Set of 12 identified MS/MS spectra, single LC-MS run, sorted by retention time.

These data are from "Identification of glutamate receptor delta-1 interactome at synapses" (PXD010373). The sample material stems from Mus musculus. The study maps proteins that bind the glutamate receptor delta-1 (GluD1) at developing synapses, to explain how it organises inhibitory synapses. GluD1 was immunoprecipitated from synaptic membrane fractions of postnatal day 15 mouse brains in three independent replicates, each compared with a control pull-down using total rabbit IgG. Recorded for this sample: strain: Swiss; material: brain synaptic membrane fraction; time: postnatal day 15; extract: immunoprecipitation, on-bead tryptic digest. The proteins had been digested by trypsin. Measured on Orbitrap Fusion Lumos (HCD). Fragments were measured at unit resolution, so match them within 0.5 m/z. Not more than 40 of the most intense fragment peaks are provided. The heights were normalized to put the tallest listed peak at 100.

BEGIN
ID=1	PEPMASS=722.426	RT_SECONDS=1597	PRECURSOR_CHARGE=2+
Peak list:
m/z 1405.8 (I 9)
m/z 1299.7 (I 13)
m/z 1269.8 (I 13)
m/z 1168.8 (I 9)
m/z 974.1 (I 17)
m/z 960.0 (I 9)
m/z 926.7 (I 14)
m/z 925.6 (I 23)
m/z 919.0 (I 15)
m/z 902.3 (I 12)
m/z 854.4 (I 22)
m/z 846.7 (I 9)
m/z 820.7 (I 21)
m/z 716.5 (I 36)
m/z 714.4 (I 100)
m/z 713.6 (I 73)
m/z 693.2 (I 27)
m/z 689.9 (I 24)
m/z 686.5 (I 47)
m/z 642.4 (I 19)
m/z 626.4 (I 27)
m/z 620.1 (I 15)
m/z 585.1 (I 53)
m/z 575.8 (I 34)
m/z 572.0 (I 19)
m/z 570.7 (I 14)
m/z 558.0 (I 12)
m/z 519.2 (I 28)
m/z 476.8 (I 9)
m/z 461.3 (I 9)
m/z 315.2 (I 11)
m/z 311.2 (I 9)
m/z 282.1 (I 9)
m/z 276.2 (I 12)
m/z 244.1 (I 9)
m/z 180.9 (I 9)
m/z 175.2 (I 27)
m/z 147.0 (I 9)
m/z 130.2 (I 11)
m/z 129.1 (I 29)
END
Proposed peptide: KFSRPLLPSAATR
Conf.: good
Other possibilities: none
Mods: none
Calculated monoisotopic mass: 1442.8358 Da
Explained intensity: 45%
Identified fragments:
y1 175.2
y2 or b2 276.2
b4 519.2
y11-H2O^2+ or b11-H2O^2+ 575.8
y11^2+ or b11^2+ 585.1
parent-H2O^2+ 713.6
parent-NH3^2+ 714.4
y9 925.6
y9 isotope 926.7
y11 or b11 1168.8
b12 1269.8

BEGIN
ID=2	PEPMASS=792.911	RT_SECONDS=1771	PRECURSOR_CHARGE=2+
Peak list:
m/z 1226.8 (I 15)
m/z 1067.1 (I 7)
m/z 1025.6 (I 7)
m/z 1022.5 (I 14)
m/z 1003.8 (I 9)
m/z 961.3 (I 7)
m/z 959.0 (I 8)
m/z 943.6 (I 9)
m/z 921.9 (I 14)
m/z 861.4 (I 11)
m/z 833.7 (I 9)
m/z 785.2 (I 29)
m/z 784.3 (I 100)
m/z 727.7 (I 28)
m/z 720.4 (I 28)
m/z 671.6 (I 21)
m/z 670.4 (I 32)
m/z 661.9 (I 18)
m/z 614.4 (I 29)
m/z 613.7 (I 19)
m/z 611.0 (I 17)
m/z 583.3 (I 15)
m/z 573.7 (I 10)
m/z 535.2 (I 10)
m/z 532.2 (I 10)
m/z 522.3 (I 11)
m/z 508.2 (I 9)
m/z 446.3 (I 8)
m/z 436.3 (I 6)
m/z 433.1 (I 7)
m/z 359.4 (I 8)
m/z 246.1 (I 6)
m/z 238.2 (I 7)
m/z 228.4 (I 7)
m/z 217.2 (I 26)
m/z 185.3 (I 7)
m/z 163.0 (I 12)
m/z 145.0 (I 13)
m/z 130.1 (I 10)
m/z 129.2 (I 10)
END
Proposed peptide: QDDGGSPIRHYLVK
Conf.: good
Other possibilities: none
Mods: none
Calculated monoisotopic mass: 1583.8056 Da
Explained intensity: 35%
Identified fragments:
y1-H2O 129.2
y1-NH3 130.1
y2-H2O 228.4
y2 246.1
y3 359.4
y4 522.3
a6 532.2
b12^2+ 670.4
parent-H2O^2+ 784.3
y8 1025.6
y11 1226.8

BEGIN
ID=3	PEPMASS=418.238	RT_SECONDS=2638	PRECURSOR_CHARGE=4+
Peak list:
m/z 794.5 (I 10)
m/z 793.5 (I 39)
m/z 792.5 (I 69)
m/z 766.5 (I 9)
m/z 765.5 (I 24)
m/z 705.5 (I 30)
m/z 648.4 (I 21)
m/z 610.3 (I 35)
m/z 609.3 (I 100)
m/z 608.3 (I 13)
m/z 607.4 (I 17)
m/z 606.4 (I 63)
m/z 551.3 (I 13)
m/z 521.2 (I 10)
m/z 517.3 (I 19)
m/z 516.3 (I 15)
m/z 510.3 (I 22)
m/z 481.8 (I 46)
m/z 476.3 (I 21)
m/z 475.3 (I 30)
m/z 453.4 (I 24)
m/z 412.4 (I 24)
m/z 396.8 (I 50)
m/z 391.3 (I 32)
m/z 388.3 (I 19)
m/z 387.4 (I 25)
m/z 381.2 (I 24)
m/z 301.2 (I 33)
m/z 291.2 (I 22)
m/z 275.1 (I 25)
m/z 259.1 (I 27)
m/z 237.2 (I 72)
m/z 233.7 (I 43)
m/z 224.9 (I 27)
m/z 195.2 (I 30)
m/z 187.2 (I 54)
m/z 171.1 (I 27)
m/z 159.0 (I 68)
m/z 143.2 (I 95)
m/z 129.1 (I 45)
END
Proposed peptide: VHGSIDVGLSVMSIKK
Conf.: firm
Other possibilities: none
Mods: none
Calculated monoisotopic mass: 1668.9233 Da
Explained intensity: 53%
Identified fragments:
y1-H2O 129.1
b2 237.2
y2 275.1
b4 381.2
y3 388.3
y7^2+ 396.8
y8^2+ 453.4
y4 475.3
y9^2+ 481.8
y5 606.4
y5 isotope 607.4
b6 609.3
b6 isotope 610.3
y6 705.5
b8 765.5
b8 isotope 766.5
y7 792.5
y7 isotope 793.5

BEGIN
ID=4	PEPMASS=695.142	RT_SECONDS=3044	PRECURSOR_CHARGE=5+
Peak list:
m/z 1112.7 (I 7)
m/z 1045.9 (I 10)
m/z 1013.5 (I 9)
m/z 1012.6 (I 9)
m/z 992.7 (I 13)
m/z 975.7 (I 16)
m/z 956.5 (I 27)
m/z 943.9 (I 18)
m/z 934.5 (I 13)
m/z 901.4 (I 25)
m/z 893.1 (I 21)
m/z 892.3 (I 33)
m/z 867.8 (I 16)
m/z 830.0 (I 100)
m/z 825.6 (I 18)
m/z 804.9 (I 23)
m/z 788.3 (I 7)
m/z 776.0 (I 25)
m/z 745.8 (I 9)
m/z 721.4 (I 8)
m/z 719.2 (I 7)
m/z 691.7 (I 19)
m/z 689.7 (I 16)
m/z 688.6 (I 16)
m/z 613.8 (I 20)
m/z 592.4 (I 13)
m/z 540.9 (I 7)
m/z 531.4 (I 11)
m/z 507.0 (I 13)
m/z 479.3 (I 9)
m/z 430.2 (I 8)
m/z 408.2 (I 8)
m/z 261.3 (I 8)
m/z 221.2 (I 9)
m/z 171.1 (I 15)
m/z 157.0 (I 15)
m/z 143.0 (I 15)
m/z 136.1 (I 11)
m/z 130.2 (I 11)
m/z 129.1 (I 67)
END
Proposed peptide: GVTDLDAVGKDGGSHIDSTVSPHPQEPMLTASPR
Conf.: good
Other possibilities: none
Mods: none
Calculated monoisotopic mass: 3470.6736 Da
Explained intensity: 36%
Identified fragments:
a2 129.1
b2 or y1-H2O 157.0
y4 430.2
y5 531.4
y11^2+ 613.8
y19^3+ 688.6
parent-H2O^5+ 691.7
y26^3+ 901.4
y27^3+ 934.5
b10 956.5
y18^2+ 975.7
b22-H2O^2+ 1045.9
y10-NH3 1112.7

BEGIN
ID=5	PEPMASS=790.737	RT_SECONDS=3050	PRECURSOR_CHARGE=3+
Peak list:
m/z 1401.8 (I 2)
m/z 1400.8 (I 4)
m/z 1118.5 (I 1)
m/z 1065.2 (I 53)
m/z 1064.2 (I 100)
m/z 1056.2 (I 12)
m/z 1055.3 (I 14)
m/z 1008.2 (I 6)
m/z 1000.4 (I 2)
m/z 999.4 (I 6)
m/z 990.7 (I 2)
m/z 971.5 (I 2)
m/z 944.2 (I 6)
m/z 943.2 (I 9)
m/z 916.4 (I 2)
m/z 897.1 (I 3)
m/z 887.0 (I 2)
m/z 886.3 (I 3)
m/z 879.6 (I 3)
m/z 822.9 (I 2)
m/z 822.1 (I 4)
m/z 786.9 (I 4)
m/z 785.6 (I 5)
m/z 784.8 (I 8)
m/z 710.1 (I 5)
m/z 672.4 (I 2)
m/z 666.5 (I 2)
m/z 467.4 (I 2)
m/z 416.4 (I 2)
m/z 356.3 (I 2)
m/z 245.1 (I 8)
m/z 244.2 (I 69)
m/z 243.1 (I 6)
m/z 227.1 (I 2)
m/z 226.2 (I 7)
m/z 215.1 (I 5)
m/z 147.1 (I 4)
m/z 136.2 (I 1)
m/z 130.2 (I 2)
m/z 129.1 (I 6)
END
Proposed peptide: ELLEQNPGKFEELERAAGDPK
Conf.: good
Other possibilities: none
Mods: none
Calculated monoisotopic mass: 2369.1863 Da
Explained intensity: 59%
Identified fragments:
y1-H2O 129.1
y1 147.1
a2 215.1
b2 243.1
y2 244.2
parent-H2O^3+ 784.8
y16^2+ 879.6
y18^2+ 1008.2
b19-H2O^2+ 1055.3
b19^2+ 1064.2

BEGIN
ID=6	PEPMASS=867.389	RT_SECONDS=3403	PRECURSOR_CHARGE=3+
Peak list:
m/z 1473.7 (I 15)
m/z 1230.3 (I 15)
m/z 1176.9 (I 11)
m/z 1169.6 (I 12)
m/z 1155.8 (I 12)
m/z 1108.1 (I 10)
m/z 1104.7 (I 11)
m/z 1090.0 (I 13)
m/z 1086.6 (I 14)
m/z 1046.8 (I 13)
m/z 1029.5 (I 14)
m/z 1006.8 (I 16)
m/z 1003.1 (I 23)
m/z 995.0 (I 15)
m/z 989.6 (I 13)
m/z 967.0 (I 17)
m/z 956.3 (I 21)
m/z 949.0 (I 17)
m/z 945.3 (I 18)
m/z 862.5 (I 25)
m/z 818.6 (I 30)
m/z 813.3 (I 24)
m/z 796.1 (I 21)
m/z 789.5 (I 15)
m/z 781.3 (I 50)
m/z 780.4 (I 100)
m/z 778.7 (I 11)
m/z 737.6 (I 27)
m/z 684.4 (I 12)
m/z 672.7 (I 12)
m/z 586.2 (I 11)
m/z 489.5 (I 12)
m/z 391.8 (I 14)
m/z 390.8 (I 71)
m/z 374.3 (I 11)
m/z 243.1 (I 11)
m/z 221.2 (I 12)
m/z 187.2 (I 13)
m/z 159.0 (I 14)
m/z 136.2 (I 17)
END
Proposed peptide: WESHGESSSELDEYLAPPPDAQR
Conf.: good
Other possibilities: none
Mods: none
Calculated monoisotopic mass: 2599.1463 Da
Explained intensity: 50%
Identified fragments:
immonium Y 136.2
immonium W 159.0
y3 374.3
y7^2+ 390.8
y4 489.5
y5 586.2
b12^2+ 672.7
b13^2+ 737.6
y7 780.4
y7 isotope 781.3
b7 813.3
b14^2+ 818.6
b13 1473.7

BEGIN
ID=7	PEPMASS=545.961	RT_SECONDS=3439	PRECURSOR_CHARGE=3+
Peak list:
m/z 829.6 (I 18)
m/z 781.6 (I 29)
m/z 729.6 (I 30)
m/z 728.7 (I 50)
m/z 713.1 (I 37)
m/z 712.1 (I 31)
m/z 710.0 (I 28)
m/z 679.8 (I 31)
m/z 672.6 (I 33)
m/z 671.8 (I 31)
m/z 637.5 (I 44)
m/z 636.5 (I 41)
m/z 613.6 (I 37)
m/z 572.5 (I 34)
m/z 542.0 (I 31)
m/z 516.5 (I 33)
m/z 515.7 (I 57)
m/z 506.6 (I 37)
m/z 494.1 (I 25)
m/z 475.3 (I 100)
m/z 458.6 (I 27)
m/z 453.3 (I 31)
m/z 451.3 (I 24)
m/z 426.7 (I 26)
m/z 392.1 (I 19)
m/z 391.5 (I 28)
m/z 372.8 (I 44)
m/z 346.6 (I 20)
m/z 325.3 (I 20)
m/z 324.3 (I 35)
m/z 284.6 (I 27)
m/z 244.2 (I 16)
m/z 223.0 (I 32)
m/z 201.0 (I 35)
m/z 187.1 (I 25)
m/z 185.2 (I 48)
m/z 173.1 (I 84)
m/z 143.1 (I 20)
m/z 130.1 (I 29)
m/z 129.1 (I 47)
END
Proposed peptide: LVRELLGLEDSSPAH
Conf.: good
Other possibilities: none
Mods: none
Calculated monoisotopic mass: 1634.8628 Da
Explained intensity: 13%
Identified fragments:
a2 or b3^2+ 185.2
y3 324.3
b7^2+ 391.5
b11^2+ or y6 613.6
b7 781.6

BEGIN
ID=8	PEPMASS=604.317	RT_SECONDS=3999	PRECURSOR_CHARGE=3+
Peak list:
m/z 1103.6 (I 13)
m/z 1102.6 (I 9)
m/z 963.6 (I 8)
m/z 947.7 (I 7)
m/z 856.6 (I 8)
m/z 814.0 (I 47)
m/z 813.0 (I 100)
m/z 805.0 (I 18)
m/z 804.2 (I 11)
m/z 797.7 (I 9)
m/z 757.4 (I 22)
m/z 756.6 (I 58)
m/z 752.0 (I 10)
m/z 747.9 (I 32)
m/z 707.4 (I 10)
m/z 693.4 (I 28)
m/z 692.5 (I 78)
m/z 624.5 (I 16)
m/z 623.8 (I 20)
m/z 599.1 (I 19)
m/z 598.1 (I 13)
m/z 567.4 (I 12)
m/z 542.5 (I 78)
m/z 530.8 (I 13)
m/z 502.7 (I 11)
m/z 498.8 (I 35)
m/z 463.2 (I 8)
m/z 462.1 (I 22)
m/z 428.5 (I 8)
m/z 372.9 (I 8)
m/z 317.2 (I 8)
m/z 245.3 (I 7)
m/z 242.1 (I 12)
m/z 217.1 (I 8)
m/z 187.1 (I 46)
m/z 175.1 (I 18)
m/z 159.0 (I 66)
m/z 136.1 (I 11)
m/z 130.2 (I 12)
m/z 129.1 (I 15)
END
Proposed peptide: SVLQHLEMELNRWR
Conf.: firm
Other possibilities: none
Mods: none
Calculated monoisotopic mass: 1809.9308 Da
Explained intensity: 57%
Identified fragments:
immonium W 159.0
y1 175.1
b2 187.1
y5^2+ or y8-H2O^3+ 372.9
b4 or y6-H2O^2+ 428.5
y10^3+ 462.1
y7^2+ 502.7
y12^3+ 542.5
y8^2+ 567.4
y9^2+ 623.8
y10^2+ 692.5
y11^2+ 756.6
y12^2+ 813.0
y6-NH3 856.6

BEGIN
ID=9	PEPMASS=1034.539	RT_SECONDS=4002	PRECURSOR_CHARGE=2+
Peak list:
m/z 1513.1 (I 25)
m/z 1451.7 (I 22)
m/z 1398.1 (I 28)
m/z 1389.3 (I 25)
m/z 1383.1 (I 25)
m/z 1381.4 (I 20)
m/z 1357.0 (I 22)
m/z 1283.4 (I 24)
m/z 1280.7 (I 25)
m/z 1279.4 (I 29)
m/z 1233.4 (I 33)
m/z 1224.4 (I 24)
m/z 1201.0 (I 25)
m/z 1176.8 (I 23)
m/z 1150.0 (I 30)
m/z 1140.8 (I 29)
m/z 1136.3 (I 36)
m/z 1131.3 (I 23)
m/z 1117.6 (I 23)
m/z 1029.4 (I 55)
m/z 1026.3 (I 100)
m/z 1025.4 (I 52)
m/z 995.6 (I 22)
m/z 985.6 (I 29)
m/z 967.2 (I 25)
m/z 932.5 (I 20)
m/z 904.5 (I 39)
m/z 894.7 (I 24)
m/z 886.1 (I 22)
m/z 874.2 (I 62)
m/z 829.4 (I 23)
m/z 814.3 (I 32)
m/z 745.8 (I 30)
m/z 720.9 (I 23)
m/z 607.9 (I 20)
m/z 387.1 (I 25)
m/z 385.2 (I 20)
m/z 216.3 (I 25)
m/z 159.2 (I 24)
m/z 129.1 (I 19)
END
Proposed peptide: QNLAEMGLAMDPNKAVPLR
Conf.: good
Other possibilities: none
Mods: none
Calculated monoisotopic mass: 2067.0605 Da
Explained intensity: 13%
Identified fragments:
y3 385.2
y8 894.7
parent-H2O^2+ 1025.4
y10 1140.8
y14 1513.1

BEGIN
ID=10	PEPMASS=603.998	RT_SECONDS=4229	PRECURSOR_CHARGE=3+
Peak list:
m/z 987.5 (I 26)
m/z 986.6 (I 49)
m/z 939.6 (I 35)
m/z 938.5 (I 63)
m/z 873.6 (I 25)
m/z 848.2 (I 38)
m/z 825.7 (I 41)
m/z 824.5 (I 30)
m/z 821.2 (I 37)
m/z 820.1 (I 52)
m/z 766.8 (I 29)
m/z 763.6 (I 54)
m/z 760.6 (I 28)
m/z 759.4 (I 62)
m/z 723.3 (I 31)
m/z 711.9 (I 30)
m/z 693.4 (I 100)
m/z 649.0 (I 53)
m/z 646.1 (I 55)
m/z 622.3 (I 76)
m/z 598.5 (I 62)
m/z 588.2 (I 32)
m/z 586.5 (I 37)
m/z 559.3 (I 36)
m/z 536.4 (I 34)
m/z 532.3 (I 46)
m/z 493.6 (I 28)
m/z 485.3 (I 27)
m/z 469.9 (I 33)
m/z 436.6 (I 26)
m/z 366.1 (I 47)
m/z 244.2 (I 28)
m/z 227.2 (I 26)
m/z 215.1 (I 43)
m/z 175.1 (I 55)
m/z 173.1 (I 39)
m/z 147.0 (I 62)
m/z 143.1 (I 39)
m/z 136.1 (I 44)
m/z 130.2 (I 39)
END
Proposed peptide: FRLDNLLNMAYGVKR
Conf.: firm
Other possibilities: none
Mods: none
Calculated monoisotopic mass: 1808.9720 Da
Explained intensity: 42%
Identified fragments:
immonium Y 136.1
y1 175.1
b7^2+ 436.6
y8^2+ 469.9
b8^2+ 493.6
b4 532.3
b9^2+ 559.3
y5 622.3
y6 693.4
b6 759.4
y7 824.5
y8 938.5
y8 isotope 939.6
b8 986.6
b8 isotope 987.5

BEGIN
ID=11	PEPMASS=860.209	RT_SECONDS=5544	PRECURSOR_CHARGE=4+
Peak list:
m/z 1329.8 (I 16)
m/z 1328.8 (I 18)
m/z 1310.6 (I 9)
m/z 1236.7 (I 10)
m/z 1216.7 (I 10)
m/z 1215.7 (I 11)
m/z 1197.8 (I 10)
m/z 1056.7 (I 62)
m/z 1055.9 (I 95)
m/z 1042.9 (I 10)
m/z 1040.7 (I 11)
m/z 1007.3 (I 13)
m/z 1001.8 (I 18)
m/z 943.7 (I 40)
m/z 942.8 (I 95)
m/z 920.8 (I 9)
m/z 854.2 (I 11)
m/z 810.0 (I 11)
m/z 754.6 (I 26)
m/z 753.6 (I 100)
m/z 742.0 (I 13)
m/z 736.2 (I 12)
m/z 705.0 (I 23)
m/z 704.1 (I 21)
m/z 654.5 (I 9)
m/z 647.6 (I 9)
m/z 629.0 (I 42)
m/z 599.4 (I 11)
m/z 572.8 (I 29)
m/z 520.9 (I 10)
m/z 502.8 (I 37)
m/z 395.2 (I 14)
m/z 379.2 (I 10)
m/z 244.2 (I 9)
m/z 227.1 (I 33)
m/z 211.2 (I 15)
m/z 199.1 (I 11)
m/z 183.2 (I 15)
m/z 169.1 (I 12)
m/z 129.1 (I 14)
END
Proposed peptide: DKYSVFNFLTLPEPAPLPTAPVPSEKAPQQR
Conf.: firm
Other possibilities: none
Mods: none
Calculated monoisotopic mass: 3436.8031 Da
Explained intensity: 60%
Identified fragments:
b2-NH3 227.1
b2 244.2
y9^2+ 520.9
y16^3+ 572.8
y5 599.4
y18^3+ 629.0
y12^2+ 654.5
y21^3+ 742.0
y14^2+ 753.6
y15^2+ 810.0
y18^2+ 942.8
b8 1001.8
y9 1040.7
y20^2+ 1055.9
b10-H2O 1197.8
b10 1215.7
b10 isotope 1216.7
y11 1236.7
b11 1328.8
b11 isotope 1329.8

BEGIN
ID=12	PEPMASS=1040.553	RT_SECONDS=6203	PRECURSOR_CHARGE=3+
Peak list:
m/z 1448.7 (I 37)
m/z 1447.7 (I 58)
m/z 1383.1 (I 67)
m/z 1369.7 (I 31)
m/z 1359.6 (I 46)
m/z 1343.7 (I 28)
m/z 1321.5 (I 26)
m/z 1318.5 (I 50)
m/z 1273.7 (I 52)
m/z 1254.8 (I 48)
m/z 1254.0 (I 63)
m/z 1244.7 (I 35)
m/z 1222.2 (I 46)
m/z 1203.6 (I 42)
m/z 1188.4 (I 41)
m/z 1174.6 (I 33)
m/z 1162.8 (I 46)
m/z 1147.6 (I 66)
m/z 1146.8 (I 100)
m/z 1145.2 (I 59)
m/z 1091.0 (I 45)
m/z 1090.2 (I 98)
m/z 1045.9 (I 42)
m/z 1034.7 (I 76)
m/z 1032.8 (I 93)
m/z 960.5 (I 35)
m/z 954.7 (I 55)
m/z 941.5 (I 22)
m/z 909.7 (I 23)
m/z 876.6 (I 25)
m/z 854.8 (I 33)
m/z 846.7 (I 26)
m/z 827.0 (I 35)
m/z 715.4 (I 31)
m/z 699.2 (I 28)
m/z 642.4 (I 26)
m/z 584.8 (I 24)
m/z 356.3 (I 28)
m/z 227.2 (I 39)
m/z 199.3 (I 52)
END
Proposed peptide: LLEEETLIDGVRVPGNTPLLFSTYVMGR
Conf.: good
Other possibilities: none
Mods: none
Calculated monoisotopic mass: 3118.6373 Da
Explained intensity: 55%
Identified fragments:
a2 199.3
b2 227.2
b3 356.3
y11^2+ 642.4
b6 715.4
y15^2+ 827.0
y16^2+ 876.6
b8 941.5
y17^2+ 954.7
y8 960.5
y19^2+ 1032.8
parent-H2O^3+ 1034.7
y20^2+ 1090.2
y21^2+ 1146.8
y22^2+ 1203.6
y23^2+ 1254.0
y24^2+ 1318.5
y25^2+ 1383.1
y26^2+ 1447.7